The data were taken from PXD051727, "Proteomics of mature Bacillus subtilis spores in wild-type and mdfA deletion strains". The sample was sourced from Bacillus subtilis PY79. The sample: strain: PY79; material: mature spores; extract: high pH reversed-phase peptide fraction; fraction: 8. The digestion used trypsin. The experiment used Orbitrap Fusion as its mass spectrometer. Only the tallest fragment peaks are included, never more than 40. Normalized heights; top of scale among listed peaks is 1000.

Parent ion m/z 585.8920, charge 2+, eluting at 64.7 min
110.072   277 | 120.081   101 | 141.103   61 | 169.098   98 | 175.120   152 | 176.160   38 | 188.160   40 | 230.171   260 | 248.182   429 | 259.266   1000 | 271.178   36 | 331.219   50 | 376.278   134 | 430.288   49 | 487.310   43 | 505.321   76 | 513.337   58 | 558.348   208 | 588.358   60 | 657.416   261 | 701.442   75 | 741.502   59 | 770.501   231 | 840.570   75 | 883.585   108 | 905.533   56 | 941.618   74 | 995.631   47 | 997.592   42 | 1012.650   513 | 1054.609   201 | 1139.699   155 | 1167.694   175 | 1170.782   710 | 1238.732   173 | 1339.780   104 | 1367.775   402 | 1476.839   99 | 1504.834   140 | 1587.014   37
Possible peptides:
1) (+229.16)-TVQVLLIR 99%
PTMs: a TMT 6/10/11-plex tag on the N-terminus
Calculated monoisotopic mass: 1169.7699 Da
Intensity explained: 32%
Protein match: Molybdopterin molybdenumtransferase (moeA, O31703)
Position in protein: 405-412
Observed mass: 1169.769 Da
Peaks accounted for: 1170.782 (prec), 657.416 (b4), 230.171 (whole tag), 770.501 (b5), 558.348 (b3), 175.120 (y1), 883.585 (b6), 840.570 (y7), 741.502 (y6), 331.219 (b1), 430.288 (b2), 271.178 (y2-NH3)